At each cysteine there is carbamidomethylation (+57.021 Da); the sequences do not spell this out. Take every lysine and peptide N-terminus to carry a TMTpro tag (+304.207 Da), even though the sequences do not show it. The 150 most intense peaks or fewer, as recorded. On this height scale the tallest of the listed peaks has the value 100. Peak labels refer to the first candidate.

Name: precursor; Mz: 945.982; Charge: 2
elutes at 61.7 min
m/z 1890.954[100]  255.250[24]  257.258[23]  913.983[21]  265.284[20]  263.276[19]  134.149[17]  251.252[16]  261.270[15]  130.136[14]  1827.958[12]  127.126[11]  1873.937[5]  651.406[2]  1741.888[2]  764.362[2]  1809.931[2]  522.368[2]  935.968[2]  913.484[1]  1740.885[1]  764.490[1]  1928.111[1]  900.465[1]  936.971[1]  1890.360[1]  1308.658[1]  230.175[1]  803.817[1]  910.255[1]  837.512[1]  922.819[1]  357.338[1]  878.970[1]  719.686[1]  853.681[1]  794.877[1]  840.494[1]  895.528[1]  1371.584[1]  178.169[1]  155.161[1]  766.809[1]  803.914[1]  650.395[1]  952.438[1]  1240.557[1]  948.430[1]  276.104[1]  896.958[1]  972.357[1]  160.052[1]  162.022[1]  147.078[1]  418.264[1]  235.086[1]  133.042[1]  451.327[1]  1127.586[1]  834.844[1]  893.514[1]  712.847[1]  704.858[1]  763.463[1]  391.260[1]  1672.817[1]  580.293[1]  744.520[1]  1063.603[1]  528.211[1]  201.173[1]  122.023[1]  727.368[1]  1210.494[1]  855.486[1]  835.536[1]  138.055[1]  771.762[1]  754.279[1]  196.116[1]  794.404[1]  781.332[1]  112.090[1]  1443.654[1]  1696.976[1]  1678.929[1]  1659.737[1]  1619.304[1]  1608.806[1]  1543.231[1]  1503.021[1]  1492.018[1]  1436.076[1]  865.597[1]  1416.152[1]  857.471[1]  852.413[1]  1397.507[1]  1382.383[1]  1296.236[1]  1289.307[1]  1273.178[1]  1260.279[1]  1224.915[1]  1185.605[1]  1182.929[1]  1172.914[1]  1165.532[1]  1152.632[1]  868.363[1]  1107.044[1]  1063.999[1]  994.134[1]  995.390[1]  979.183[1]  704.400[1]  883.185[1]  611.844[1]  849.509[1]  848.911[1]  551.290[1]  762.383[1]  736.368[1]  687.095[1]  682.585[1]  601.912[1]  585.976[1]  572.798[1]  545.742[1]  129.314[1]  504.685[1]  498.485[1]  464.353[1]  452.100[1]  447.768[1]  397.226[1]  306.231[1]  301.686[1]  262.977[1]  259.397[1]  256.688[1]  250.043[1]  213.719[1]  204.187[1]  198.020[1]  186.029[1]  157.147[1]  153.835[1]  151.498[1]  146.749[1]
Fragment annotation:
451.327 → y1 +K
651.406 → y3 +EA
764.490 → y4 +I
893.514 → y5 +E
1127.586 → y7 +M(ox)S
764.362 → b4
1240.557 → b8
391.260 → a1
551.290 → a2
736.368 → a4
913.983 → parent-64^2+
1890.954 → parent
133.042 → imm(C(cam))
127.126 → tag reporter
130.136 → tag reporter
134.149 → tag reporter
Ranking: {"NCGQM(ox)SEIEAK": "fairly high"}
Modified residues: oxidation on M5 | Molecular formula: C65[13C]14H133N17[15N]4O27S2 | Theoretical neutral mass: 1889.9472 Da | Bond coverage: 5 of 10

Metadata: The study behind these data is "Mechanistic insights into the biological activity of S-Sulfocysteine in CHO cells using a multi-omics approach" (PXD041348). Organism of origin: Cricetulus griseus. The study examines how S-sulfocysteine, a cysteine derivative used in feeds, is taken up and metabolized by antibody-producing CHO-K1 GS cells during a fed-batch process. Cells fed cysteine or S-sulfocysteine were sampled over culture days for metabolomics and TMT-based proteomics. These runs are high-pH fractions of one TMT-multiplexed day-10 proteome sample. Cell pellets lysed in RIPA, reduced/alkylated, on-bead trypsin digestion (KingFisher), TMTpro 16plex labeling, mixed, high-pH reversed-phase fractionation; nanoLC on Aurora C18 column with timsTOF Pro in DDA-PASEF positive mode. Sample details: run type: fraction series; strain: CHO-K1 GS; material: cells; extract: tryptic peptides, high pH reversed-phase fraction; fraction: fraction 2. For digestion, trypsin was used. Analysis was carried out on timsTOF Pro.